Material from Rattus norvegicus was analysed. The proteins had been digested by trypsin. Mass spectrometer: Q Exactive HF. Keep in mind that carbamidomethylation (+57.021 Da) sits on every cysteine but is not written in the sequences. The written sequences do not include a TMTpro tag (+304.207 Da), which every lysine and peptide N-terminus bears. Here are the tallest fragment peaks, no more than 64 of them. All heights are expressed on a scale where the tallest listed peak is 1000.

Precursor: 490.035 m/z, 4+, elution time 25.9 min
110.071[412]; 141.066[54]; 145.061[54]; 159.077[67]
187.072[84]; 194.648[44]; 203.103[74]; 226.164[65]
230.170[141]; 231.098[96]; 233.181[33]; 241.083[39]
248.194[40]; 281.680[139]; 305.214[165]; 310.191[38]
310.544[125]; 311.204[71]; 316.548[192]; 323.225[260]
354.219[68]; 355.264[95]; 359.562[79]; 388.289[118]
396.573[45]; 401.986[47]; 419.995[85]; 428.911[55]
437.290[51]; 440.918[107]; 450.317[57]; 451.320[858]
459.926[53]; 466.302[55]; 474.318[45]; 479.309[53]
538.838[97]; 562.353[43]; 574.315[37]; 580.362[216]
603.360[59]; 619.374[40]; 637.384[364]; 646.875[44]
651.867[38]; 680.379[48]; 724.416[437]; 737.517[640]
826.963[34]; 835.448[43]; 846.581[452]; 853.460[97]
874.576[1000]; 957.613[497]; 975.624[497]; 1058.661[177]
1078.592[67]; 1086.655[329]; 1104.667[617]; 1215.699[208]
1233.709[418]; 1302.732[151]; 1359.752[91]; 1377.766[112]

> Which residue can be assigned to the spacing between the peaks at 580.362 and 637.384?
The spacing of 57.022 matches glycine (G), whose residue mass is 57.021.

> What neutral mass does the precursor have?
1956.111 Da = 4 × (m/z − 1.00728).

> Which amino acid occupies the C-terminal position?
Lysine, written K.

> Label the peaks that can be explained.
451.320 (y1+), 226.164 (y1++), 580.362 (y2+), 637.384 (y3+), 724.416 (y4+), 853.460 (y5+), 737.517 (b1+), 874.576 (b2+), 975.624 (b3+), 1104.667 (b4+), 1233.709 (b5+), 440.918 (b6+++), 1377.766 (b7+), 459.926 (b7+++), 562.353 (y2-H2O+), 281.680 (y2-H2O++), 619.374 (y3-H2O+), 310.191 (y3-H2O++), 835.448 (y5-H2O+), 957.613 (b3-H2O+), 479.309 (b3-H2O++), 1086.655 (b4-H2O+), 1215.699 (b5-H2O+), 1302.732 (b6-H2O+), 651.867 (b6-H2O++), 1359.752 (b7-H2O+), 680.379 (b7-H2O++), 846.581 (a2+), 145.061 (int SG), 159.077 (int GE-CO), 187.072 (int GE), 203.103 (int TE-CO), 231.098 (int TE), 110.071 (immonium H), 305.214 (whole tag)

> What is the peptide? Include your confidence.
  KHTEESGEK, probability 99%